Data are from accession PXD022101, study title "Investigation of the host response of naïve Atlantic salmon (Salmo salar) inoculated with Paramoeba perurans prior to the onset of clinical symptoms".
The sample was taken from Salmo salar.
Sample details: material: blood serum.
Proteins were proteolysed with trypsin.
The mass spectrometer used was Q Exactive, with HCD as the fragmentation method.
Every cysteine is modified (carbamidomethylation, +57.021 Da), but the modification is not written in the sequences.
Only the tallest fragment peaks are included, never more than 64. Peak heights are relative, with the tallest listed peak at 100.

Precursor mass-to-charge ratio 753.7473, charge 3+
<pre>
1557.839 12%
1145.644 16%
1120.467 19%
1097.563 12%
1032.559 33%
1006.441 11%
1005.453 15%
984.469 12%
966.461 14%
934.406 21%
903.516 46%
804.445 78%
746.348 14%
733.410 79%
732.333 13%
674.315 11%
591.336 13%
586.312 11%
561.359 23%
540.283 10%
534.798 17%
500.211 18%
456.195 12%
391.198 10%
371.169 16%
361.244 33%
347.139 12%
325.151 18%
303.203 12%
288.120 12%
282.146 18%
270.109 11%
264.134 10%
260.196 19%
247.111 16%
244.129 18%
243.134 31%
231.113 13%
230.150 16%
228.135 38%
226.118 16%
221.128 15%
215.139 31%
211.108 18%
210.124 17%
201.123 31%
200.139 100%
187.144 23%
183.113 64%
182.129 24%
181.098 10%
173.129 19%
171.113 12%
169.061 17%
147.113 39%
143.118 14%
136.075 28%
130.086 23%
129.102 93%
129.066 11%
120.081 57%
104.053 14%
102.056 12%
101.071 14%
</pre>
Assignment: QVGGMTKPTTIIEVAGDTVTLK
Match confidence: probable
Mods: none; Mass error: +0.4 ppm; Intensity explained: 66%; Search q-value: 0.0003; Protein: Fatty acid-binding protein, heart (fabp3, Q6R758); Species: Salmo salar; Precursor neutral mass: 2258.220 Da
What each peak is: a1 (101.071) | imm(E) (102.056) | imm(M) (104.053) | internal-AG (129.066) | y1-H2O (129.102) | y1-NH3 (130.086) | internal-VA-CO (143.118) | y1 (147.113) | internal-VA (171.113) | internal-TV-CO (173.129) | internal-TV-H2O (183.113) | internal-TI-CO (187.144) | a2 (200.139) | internal-TV (201.123) | b2-H2O (210.124) | b2-NH3 (211.108) | internal-TI (215.139) | b2 (228.135) | internal-TK (230.150) | internal-IE (243.134) | y2 (260.196) | b4-NH3 (325.151) | internal-GGMT (347.139) | y3 (361.244) | b5-NH3 (456.195) | y5 (561.359) | y7 (733.410) | y8 (804.445) | y9 (903.516) | y10 (1032.559) | b11-NH3 (1097.563) | y11 (1145.644)
Further peaks fit a co-eluting peptide: EGTFTLFDKVDAGMCGPEGVK, 3+, precursor 753.35. Ions: b3 (288.120) | y3 (303.203) | y7 (746.348) | y9 (934.406) | y10 (1005.453)